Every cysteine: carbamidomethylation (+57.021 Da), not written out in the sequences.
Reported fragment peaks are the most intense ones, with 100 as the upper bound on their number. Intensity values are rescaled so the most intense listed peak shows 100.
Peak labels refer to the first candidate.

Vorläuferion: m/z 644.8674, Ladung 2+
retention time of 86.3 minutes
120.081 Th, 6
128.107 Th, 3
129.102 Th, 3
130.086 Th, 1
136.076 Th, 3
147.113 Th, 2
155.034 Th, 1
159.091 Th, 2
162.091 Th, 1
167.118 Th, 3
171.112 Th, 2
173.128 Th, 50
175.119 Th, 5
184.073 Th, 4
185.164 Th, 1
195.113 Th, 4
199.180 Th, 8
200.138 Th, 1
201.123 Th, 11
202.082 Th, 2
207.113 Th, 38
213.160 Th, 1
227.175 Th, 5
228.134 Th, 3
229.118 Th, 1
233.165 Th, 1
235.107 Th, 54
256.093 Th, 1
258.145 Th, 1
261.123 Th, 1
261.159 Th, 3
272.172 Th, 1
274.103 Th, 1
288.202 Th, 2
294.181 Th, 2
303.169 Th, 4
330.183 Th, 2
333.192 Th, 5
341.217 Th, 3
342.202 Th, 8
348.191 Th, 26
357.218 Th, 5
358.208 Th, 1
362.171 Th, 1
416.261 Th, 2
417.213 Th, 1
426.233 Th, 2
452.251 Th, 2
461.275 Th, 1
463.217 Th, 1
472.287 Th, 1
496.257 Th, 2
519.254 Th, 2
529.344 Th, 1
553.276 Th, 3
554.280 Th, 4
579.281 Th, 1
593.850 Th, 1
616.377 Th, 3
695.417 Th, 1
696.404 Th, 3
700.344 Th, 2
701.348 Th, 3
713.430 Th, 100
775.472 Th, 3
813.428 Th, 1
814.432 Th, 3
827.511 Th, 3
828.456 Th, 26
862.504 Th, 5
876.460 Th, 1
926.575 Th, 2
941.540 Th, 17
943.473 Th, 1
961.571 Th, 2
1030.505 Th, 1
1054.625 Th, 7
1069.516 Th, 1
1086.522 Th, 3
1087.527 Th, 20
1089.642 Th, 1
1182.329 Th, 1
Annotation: {"175.12": "y(1)", "288.20": "y(2)", "416.26": "y(3)", "529.34": "y(4)", "616.38": "y(5)", "713.43": "y(6)", "357.22": "y(6) 2+", "828.46": "y(7)", "941.54": "y(8)", "1054.63": "y(9)", "235.11": "b(2)", "348.19": "b(3)", "461.28": "b(4)", "695.42": "y(6)-H2O", "696.40": "y(6)-NH3", "330.18": "b(3)-H2O", "207.11": "a(2)", "199.18": "internal LL-CO", "227.18": "internal LL", "229.12": "internal LD", "233.17": "internal FL-CO", "261.16": "internal FL", "342.20": "internal LLD", "426.23": "internal PSLQ", "120.08": "imm(F)"}
Sequence: SFLLDPSLQIR
P(correct): 0.99
Formula: C59H97N15O17 | Mass error: +1.2 ppm | Explained intensity: 63% | Cleavages seen: 9 of 10 | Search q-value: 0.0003 | Taxon: Phaffia rhodozyma | Measured neutral mass: 1287.720 Da | Residues whose order the peaks leave open: S1-F2
Probable co-eluting peptide: TVGSELFGYWK, 2+, precursor 643.82. Ions: y(1) 147.11, b(2) 201.12, b(3) 258.15, y(2) 333.19, y(3) 496.26, y(4) 553.28, y(5) 700.34, y(6) 813.43, y(9) 1086.52

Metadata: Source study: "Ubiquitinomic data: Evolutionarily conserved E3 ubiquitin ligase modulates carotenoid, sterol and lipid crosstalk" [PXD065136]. The sample comes from Phaffia rhodozyma. enzyme=trypsin. Note that the data were acquired on Q Exactive HF-X with HCD fragmentation.